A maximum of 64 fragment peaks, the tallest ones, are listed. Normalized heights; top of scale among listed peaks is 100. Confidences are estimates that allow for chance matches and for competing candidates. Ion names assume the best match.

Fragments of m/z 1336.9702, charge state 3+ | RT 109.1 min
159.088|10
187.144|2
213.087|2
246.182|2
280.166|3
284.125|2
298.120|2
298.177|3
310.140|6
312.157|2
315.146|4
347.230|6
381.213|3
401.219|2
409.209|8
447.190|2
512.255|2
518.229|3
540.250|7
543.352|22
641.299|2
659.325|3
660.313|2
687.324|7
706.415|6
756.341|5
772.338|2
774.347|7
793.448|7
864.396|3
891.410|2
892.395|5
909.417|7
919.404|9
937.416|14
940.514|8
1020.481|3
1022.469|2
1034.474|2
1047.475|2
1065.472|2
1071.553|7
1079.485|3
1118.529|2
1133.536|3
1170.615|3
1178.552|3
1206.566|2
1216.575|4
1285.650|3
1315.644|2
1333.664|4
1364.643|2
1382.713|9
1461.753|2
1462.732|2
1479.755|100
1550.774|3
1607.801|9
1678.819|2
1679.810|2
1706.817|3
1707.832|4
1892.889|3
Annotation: y2 246.182; y3 347.230; y5 543.352; y6 706.415; y7 793.448; y8 940.514; y9 1071.553; y10 1170.615; y11 1285.650; y12 1382.713; y13 1479.755; y14 1550.774; y15 1607.801; b3 401.219; b16 1706.817; b17 1892.889; y13-H2O 1461.753; y13-NH3 1462.732; b4-NH3 512.255; b12-NH3 1315.644; a2 187.144; a16 1678.819; int PD 213.087; int PVT-H2O 280.166; int PGE 284.125; int PVT 298.177; int PPD 310.140; int PDV 312.157; int WQ 315.146; int PPDV 409.209; int PGEY 447.190; int PGEYA 518.229; int PPDVM 540.250; a16 13C 1679.810; b16 13C 1707.832
Candidates, best first:
1) TLWQGTKPGEYASMGVWSDGSYGAPPDVMFSYPVTVK [0.90]
PTMs: none
Monoisotopic mass: 4007.8750 Da
Matched intensity: 69%
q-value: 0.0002
From protein: Malate dehydrogenase (g.25385, A0A1B6GDQ8)
Residues: 256-292
Precursor neutral mass: 4007.889 Da
Order taken from the database: T1-W3, Q4-V16, S18-Y22, P33-V34, V36-K37

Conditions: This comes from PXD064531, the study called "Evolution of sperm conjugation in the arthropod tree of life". Sample details: organism: Cuerna striata; material: spermatostyles (pooled from several males); extract: SDS-PAGE gel slice, in-gel tryptic digest; fraction: gel slice 3. Proteins were cut into peptides with trypsin. The instrument in this experiment was Orbitrap Fusion Lumos.